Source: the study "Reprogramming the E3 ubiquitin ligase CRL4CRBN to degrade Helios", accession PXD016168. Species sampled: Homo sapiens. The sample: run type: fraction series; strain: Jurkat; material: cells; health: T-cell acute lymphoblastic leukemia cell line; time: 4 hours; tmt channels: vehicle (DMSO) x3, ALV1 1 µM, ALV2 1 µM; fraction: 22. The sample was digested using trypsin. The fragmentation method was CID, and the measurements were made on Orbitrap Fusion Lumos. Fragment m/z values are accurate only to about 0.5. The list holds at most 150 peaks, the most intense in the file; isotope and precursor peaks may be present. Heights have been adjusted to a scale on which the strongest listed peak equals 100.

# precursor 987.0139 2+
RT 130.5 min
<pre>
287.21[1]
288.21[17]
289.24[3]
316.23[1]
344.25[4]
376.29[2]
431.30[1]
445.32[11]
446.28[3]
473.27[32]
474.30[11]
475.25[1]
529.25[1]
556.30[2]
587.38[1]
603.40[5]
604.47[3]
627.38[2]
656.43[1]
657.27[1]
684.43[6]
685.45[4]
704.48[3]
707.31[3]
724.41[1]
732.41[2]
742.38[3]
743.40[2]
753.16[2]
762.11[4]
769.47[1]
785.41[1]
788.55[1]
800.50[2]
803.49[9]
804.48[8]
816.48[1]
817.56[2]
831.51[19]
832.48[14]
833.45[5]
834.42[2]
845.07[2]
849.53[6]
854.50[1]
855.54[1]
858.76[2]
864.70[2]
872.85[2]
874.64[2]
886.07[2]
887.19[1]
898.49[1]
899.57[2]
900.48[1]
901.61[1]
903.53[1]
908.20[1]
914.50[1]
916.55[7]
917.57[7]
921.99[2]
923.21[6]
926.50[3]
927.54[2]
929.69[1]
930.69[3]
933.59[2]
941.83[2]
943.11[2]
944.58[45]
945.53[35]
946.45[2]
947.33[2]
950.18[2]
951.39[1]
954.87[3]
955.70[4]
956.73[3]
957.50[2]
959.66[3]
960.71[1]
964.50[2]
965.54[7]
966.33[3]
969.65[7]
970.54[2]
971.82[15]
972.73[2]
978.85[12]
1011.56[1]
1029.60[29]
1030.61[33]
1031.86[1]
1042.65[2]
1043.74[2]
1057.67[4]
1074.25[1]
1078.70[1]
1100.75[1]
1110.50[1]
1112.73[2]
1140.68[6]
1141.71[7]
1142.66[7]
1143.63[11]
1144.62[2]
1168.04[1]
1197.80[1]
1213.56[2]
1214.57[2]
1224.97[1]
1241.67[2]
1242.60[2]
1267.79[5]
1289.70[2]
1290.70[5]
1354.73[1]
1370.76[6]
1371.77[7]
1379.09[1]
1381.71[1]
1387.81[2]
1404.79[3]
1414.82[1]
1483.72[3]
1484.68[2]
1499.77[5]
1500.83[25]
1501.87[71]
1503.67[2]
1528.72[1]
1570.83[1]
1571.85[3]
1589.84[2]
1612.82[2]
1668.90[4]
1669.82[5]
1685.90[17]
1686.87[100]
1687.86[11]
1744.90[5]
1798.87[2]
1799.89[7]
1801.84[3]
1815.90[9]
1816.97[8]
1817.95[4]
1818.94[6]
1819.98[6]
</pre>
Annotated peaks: y2 288.21, b2 344.25, a3 445.32, b3 473.27, y4 474.30, y4 isotope 475.25, y5 603.40, y5 isotope 604.47, b5 684.43, a6 803.49, b6 831.51, y7 833.45, y7 isotope 834.42, a7 916.55, b7-18 926.50, b7 944.58, precursor-17^2 978.85, y9 1029.60, b9 1140.68, b10 1241.67, b11 1370.76, b11 isotope 1371.77, y13-17 1483.72, y13-17 isotope 1484.68, b12 1499.77, y13 1500.83, y14-17 1612.82, b14 1685.90, y15 1686.87, y15 isotope 1687.86, b15 1798.87
Call: (tmt)-GGEPNFLPVTEEADIR
Reliability: 99%
Chemical formula: C84[13C]4H138N21[15N]O29
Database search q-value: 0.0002
Source protein: Integral membrane protein 2A (ITM2A, O43736)
Residues: 103-118
Protein's organism: Homo sapiens